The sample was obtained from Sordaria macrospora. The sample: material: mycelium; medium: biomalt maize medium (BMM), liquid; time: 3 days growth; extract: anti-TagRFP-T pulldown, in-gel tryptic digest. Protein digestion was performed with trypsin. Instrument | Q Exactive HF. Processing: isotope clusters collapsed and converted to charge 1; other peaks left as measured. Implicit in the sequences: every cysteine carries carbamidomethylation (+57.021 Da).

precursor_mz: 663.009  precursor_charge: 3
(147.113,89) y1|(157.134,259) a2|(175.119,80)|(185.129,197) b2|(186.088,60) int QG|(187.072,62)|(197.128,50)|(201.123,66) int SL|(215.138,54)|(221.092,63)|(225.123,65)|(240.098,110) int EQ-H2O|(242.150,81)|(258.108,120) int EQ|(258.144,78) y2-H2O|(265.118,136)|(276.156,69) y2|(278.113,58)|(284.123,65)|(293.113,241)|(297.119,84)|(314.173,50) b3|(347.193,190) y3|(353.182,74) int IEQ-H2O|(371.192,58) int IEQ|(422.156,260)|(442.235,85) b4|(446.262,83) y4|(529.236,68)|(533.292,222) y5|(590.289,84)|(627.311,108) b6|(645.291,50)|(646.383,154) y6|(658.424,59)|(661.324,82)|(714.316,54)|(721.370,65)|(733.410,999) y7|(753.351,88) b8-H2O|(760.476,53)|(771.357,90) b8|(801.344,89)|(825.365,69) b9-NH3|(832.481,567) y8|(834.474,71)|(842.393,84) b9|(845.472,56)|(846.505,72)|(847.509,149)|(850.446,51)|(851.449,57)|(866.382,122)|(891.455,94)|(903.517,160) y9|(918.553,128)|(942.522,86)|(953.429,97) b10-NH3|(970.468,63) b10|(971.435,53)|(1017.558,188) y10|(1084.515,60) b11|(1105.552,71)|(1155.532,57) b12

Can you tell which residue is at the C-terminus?
Lysine (K)

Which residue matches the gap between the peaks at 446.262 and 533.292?
The residue mass of serine (S) is 87.032, which matches the gap of 87.030.

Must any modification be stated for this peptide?
The answer is no.

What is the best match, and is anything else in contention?
AIEQGQGSAQNAVSLSVAEK [0.99]

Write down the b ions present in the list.
b2, b3, b4, b6, b8, b9, b10, b11 and b12.

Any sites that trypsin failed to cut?
No, none.